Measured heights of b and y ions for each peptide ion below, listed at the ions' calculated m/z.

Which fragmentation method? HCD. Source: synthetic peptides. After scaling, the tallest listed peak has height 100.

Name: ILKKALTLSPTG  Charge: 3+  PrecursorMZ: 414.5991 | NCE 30
x = 227.175 rel_int = 100 ion = b2;
x = 484.829 rel_int = 94 ion = b9++;
x = 177.087 rel_int = 48 ion = y2;
x = 441.313 rel_int = 44 ion = b8++;
x = 554.402 rel_int = 31 ion = b5;
x = 768.534 rel_int = 29 ion = b7;
x = 242.186 rel_int = 19 ion = b4++;
x = 533.355 rel_int = 19 ion = b10++;
x = 274.140 rel_int = 19 ion = y3;
x = 968.650 rel_int = 18 ion = b9;
x = 667.487 rel_int = 14 ion = b6;
x = 881.618 rel_int = 10 ion = b8;
x = 384.771 rel_int = 9 ion = b7++;
x = 334.247 rel_int = 5 ion = b6++;
x = 483.365 rel_int = 4 ion = b4;
x = 277.705 rel_int = 4 ion = b5++;
x = 355.270 rel_int = 4 ion = b3

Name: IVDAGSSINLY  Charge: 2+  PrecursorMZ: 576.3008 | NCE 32
x = 182.081 rel_int = 100 ion = y1;
x = 295.165 rel_int = 22 ion = y2;
x = 213.160 rel_int = 17 ion = b2;
x = 456.245 rel_int = 14 ion = b5;
x = 630.309 rel_int = 14 ion = b7;
x = 328.187 rel_int = 12 ion = b3;
x = 970.520 rel_int = 8 ion = b10;
x = 743.393 rel_int = 7 ion = b8;
x = 543.277 rel_int = 7 ion = b6;
x = 399.224 rel_int = 4 ion = b4

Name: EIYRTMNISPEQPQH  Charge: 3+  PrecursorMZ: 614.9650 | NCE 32
x = 735.342 rel_int = 100 ion = y6;
x = 381.188 rel_int = 99 ion = y3;
x = 908.429 rel_int = 74 ion = b7;
x = 368.175 rel_int = 45 ion = y6++;
x = 156.077 rel_int = 40 ion = y1;
x = 822.374 rel_int = 24 ion = y7;
x = 1021.514 rel_int = 13 ion = b8;
x = 1108.546 rel_int = 12 ion = b9;
x = 638.289 rel_int = 12 ion = y5;
x = 794.387 rel_int = 10 ion = b6;
x = 509.247 rel_int = 10 ion = y4;
x = 411.691 rel_int = 9 ion = y7++;
x = 243.134 rel_int = 9 ion = b2;
x = 800.880 rel_int = 7 ion = y13++;
x = 454.718 rel_int = 6 ion = b7++;
x = 284.135 rel_int = 5 ion = y2;
x = 511.260 rel_int = 4 ion = b8++;
x = 562.298 rel_int = 3 ion = b4;
x = 554.776 rel_int = 3 ion = b9++;
x = 935.458 rel_int = 3 ion = y8;
x = 663.346 rel_int = 2 ion = b5;
x = 780.380 rel_int = 2 ion = b13++;
x = 1049.501 rel_int = 1 ion = y9;
x = 1334.641 rel_int = 1 ion = b11;
x = 397.697 rel_int = 1 ion = b6++

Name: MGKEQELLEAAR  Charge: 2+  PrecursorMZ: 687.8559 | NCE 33
x = 1058.548 rel_int = 100 ion = y9;
x = 929.505 rel_int = 95 ion = y8;
x = 672.404 rel_int = 54 ion = y6;
x = 801.446 rel_int = 53 ion = y7;
x = 593.825 rel_int = 47 ion = y10++;
x = 622.336 rel_int = 43 ion = y11++;
x = 559.320 rel_int = 42 ion = y5;
x = 446.207 rel_int = 39 ion = b4;
x = 317.193 rel_int = 28 ion = y3;
x = 175.119 rel_int = 23 ion = y1;
x = 317.164 rel_int = 14 ion = b3;
x = 1243.664 rel_int = 12 ion = y11;
x = 574.265 rel_int = 10 ion = b5;
x = 703.308 rel_int = 9 ion = b6;
x = 246.156 rel_int = 8 ion = y2;
x = 816.392 rel_int = 6 ion = b7;
x = 1186.643 rel_int = 4 ion = y10;
x = 189.069 rel_int = 4 ion = b2;
x = 529.763 rel_int = 1 ion = b9++;
x = 1200.593 rel_int = 1 ion = b11

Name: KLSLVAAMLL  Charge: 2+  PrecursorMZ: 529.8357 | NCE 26
x = 814.486 rel_int = 100 ion = b8;
x = 927.570 rel_int = 37 ion = b9;
x = 683.445 rel_int = 37 ion = b7;
x = 245.186 rel_int = 33 ion = y2;
x = 132.102 rel_int = 28 ion = y1;
x = 541.371 rel_int = 7 ion = b5;
x = 407.746 rel_int = 6 ion = b8++;
x = 612.408 rel_int = 4 ion = b6;
x = 342.226 rel_int = 4 ion = b7++;
x = 464.288 rel_int = 3 ion = b9++;
x = 376.226 rel_int = 2 ion = y3

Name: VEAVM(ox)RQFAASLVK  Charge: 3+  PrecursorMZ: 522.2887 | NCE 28
x = 668.874 rel_int = 100 ion = y12++;
x = 733.395 rel_int = 47 ion = y13++;
x = 229.118 rel_int = 30 ion = b2;
x = 633.355 rel_int = 14 ion = y11++;
x = 300.155 rel_int = 12 ion = b3;
x = 583.821 rel_int = 12 ion = y10++;
x = 147.113 rel_int = 10 ion = y1;
x = 660.342 rel_int = 7 ion = b12++;
x = 588.372 rel_int = 4 ion = y6;
x = 489.247 rel_int = 4 ion = b8++;
x = 830.419 rel_int = 4 ion = b7;
x = 246.181 rel_int = 3 ion = y2;
x = 415.713 rel_int = 1 ion = b7++

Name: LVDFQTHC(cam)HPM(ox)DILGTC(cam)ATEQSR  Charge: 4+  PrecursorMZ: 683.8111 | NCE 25
x = 620.300 rel_int = 100 ion = y5;
x = 862.400 rel_int = 61 ion = b14++;
x = 890.911 rel_int = 57 ion = b15++;
x = 691.337 rel_int = 57 ion = y6;
x = 519.252 rel_int = 49 ion = y4;
x = 941.435 rel_int = 46 ion = b16++;
x = 805.858 rel_int = 42 ion = b13++;
x = 851.368 rel_int = 28 ion = y7;
x = 627.959 rel_int = 26 ion = b16+++;
x = 390.210 rel_int = 26 ion = y3;
x = 1021.450 rel_int = 20 ion = b17++;
x = 1056.969 rel_int = 20 ion = b18++;
x = 426.187 rel_int = 12 ion = y7++;
x = 310.654 rel_int = 10 ion = y5++;
x = 738.664 rel_int = 8 ion = b19+++;
x = 213.160 rel_int = 8 ion = b2;
x = 175.119 rel_int = 8 ion = y1;
x = 346.172 rel_int = 7 ion = y6++;
x = 262.151 rel_int = 7 ion = y2